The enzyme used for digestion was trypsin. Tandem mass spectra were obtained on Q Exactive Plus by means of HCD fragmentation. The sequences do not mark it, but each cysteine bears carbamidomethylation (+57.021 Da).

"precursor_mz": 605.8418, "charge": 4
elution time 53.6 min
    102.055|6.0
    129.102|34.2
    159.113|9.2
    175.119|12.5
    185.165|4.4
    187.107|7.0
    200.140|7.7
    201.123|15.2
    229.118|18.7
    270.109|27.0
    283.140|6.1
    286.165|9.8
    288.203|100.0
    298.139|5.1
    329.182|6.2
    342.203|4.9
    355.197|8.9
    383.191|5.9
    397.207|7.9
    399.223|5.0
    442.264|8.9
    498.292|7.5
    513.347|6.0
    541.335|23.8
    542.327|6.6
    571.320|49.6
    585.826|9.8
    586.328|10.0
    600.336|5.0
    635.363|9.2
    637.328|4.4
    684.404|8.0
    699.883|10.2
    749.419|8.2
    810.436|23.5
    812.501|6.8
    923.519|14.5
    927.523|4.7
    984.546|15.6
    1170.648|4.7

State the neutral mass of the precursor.
The neutral mass is 2419.338 Da, from (m/z − 1.00728) × 4.

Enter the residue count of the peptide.
Peptide length = 23 residues.

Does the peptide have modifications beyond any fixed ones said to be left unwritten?
No modification to report.

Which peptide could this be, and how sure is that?
1) AKEIVPGDLVEVSVGDKIPADIR (very high, 99%)

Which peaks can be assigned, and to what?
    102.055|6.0 imm(E)
    129.102|34.2 ?
    159.113|9.2 internal VS-CO
    175.119|12.5 y1
    185.165|4.4 ?
    187.107|7.0 internal VS
    200.140|7.7 b2
    201.123|15.2 internal DL-CO
    229.118|18.7 internal DL
    270.109|27.0 internal PGD
    283.140|6.1 ?
    286.165|9.8 y5++
    288.203|100.0 y2
    298.139|5.1 ?
    329.182|6.2 b3
    342.203|4.9 internal EIV
    355.197|8.9 ?
    383.191|5.9 internal PGDL
    397.207|7.9 b8-NH3++
    399.223|5.0 ?
    442.264|8.9 b4
    498.292|7.5 ?
    513.347|6.0 ?
    541.335|23.8 b5
    542.327|6.6 ?
    571.320|49.6 y5
    585.826|9.8 y11++
    586.328|10.0 y11++ 13C
    600.336|5.0 ?
    635.363|9.2 y12++
    637.328|4.4 ?
    684.404|8.0 y6
    699.883|10.2 y13++
    749.419|8.2 y14++
    810.436|23.5 b8
    812.501|6.8 y7
    923.519|14.5 b9
    927.523|4.7 y8
    984.546|15.6 y9
    1170.648|4.7 y11

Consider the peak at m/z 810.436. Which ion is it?
You are looking at b8 at m/z 810.436, which corresponds to the first 8 residues (AKEIVPGD), charge 1+.

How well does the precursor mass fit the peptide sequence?
By calculation the m/z is 605.8403, which means an error of +2.4 ppm.

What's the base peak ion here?
m/z 288.203 = y2; the last 2 residues (IR), charge 1+.